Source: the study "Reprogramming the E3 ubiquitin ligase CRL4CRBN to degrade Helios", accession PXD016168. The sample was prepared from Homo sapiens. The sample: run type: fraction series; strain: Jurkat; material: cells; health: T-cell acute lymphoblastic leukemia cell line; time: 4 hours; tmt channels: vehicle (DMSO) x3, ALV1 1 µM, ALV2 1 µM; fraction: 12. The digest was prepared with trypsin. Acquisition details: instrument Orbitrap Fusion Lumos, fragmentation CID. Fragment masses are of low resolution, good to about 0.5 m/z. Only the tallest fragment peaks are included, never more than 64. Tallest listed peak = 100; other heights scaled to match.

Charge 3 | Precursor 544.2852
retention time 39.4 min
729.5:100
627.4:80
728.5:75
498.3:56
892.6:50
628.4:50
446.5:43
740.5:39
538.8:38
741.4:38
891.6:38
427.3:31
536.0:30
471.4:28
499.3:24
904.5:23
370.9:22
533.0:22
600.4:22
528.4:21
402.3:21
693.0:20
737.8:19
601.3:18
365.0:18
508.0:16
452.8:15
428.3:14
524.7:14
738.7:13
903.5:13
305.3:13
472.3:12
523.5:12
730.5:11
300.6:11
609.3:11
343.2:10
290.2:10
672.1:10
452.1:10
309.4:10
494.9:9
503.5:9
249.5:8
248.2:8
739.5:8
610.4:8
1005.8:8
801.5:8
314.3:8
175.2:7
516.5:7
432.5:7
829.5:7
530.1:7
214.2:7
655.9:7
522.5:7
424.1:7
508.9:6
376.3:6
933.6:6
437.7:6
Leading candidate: [+229.1629]-LQEQYLEAHDR
Probability: 99%
Calculated monoisotopic mass: 1629.8314 Da; Matched intensity: 41%; Bond coverage: 10 of 10; Protein: Nuclear autoantigenic sperm protein (NASP, P49321); Protein positions: 571-581; Species: Homo sapiens; Precursor neutral mass: 1629.834 Da
Annotation: y1 = 175.2 | y3++ = 214.2 | y2 = 290.2 | y5-H2O++ = 305.3 | y5++ = 314.3 | b1 = 343.2 | y6++ = 370.9 | y3 = 427.3 | b5++ = 446.5 | b2 = 471.4 | y4 = 498.3 | y4 iso1 = 499.3 | y8++ = 516.5 | b3 = 600.4 | y5 = 627.4 | b4 = 728.5 | y6 = 740.5 | b5 = 891.6 | y7 = 903.5